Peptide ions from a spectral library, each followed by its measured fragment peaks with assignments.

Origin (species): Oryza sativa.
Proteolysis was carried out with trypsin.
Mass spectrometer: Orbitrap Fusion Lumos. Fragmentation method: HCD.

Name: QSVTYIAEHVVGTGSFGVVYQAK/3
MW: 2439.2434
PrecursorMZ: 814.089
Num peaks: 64
110.071 57 immonium H
129.102 14 y1-H2O
136.075 39 immonium Y
170.092 15
171.076 25
188.102 24 a2
198.087 38 b2-H2O
199.071 15 b2-NH3
209.139 17
216.097 39 b2
218.149 35 y2
237.126 18
252.134 15
265.118 16 internal TY
267.109 19 internal EH
270.145 16
280.129 19
292.129 26 internal YQ
297.155 38 b3-H2O
315.166 19 b3
328.198 21 y3-H2O
329.182 26 y3-NH3
338.146 43 internal AEH
346.209 29 y3
363.166 14 internal YQA
381.177 71
391.197 15 internal VYQ
399.188 54 b4-NH3
437.214 29 internal AEHV
451.230 21 internal IAEH
492.251 22
506.249 100 b9-H2O++
509.272 100 y4
536.282 16
544.243 29
550.296 23
555.784 23 b10-H2O++
561.268 22 b5-H2O
562.258 17
608.340 63 y5
614.295 17
674.351 20 b6-H2O
675.342 17
687.347 26
707.406 16 y6
713.362 24
715.342 31
745.389 19 b7-H2O
764.430 61 y7
786.415 19
858.422 16 b17-H2O++
874.431 78 b8-H2O
911.498 27 y8
913.480 27
998.525 18 y9
1011.490 14 b9-H2O
1012.493 29
1055.551 37 y10
1111.543 20 b10-NH3
1156.594 21 y11
1210.611 16 b11-NH3
1213.621 91 y12
1312.688 75 y13
1411.755 24 y14
Conf.: very high, 99%